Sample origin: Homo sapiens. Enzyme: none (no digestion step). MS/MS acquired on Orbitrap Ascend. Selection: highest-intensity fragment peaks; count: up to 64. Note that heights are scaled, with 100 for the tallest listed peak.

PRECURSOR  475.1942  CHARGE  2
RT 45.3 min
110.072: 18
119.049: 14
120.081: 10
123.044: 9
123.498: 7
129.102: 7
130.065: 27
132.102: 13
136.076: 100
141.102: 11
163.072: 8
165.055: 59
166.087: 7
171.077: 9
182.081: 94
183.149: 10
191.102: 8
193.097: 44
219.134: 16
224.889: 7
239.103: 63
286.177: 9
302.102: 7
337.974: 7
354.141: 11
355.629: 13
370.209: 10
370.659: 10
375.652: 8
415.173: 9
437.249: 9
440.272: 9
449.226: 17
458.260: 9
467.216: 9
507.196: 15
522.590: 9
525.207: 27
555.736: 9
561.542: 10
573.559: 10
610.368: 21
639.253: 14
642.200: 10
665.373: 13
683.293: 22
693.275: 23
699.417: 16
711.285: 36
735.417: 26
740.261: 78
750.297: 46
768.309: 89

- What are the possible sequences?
  ESHGGGWGY
Est. probability: 0.98

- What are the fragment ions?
  110.072 → Imm-H
136.076 → Imm-Y
182.081 → y1
239.103 → y2
354.141 → b3
375.652 → b8-H2O²⁺
507.196 → b6-H2O
525.207 → b6
683.293 → a7
693.275 → b7-H2O
711.285 → b7
750.297 → b8-H2O
768.309 → b8

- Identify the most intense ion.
  That's Imm-Y at m/z 136.076, in other words the immonium ion of tyrosine.

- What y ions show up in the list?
  y1 and y2.

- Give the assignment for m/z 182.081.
  m/z 182.081 is due to y1, that is, the last residue (Y), charge 1+.

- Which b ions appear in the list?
  b3, b6, b7 and b8.